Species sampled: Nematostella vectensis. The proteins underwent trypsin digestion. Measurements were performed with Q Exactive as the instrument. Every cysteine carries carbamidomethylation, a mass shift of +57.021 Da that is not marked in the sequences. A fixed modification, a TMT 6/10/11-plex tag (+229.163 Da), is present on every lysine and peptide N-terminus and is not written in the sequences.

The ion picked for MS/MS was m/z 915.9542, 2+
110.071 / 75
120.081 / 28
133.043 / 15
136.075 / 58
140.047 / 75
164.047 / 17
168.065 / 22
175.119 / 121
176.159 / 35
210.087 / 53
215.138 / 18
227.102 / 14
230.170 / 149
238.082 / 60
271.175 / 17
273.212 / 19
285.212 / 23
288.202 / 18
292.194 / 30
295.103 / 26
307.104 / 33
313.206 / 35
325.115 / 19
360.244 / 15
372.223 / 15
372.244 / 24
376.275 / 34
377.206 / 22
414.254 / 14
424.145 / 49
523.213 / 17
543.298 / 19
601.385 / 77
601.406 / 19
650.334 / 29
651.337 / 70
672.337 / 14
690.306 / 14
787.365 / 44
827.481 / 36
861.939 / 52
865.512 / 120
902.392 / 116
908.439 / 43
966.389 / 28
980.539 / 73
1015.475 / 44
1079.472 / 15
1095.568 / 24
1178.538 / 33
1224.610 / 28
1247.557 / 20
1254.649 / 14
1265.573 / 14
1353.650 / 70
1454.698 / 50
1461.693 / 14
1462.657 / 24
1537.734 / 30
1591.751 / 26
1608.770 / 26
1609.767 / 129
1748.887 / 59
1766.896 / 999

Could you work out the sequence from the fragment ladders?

The precursor at m/z 915.9542 with charge 2+ has a neutral mass of 1829.894 Da.

y series, read from the C-terminus, beginning at water plus a proton (19.018):
y1 175.119: +156.101 = R
y2 288.202: +113.083 = L/I
y(n) 865.512: +577.310 = unidentified residues
y(n) 980.539: +115.027 = D
y(n) 1095.568: +115.029 = D
y(n) 1224.610: +129.042 = E
y(n) 1353.650: +129.040 = E
y(n) 1454.698: +101.048 = T
Intact peptide (MH+) less the final y ion: 376.20 = M(+15.99) with the terminal +229.16

b ions, from the N-terminus, starting at a proton (1.007):
b1 377.206: +376.199 = M(+15.99) with the terminal +229.16
b(n) 966.389: +589.183 = unidentified residues
b(n) 1079.472: +113.083 = L/I

From b 1079.472, y 288.202 and the neutral mass: 464.23 = unidentified residues

Partial sequence: M[Oxidation]TEEDDL<gap 464.23>LR. L is written for L/I.

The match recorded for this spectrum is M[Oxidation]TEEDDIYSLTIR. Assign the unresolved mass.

The gap of 464.23 is YSLT, calculated 464.227.
Whole peptide: calculated 1829.892 Da, measured 1829.894.

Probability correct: 99%
Fragment annotation:
175.119,y(1)
288.202,y(2)
865.512,y(7)
980.539,y(8)
1095.568,y(9)
1224.610,y(10)
1353.650,y(11)
1454.698,y(12)
377.206,b(1)
966.389,b(6)
1079.472,b(7)
271.175,y(2)-NH3
372.223,y(3)-NH3
414.254,b(2)-CH4SO
543.298,b(3)-CH4SO
672.337,b(4)-CH4SO
787.365,b(5)-CH4SO
902.392,b(6)-CH4SO
1015.475,b(7)-CH4SO
1178.538,b(8)-CH4SO
1265.573,b(9)-CH4SO
136.075,imm Y
230.170,intact tag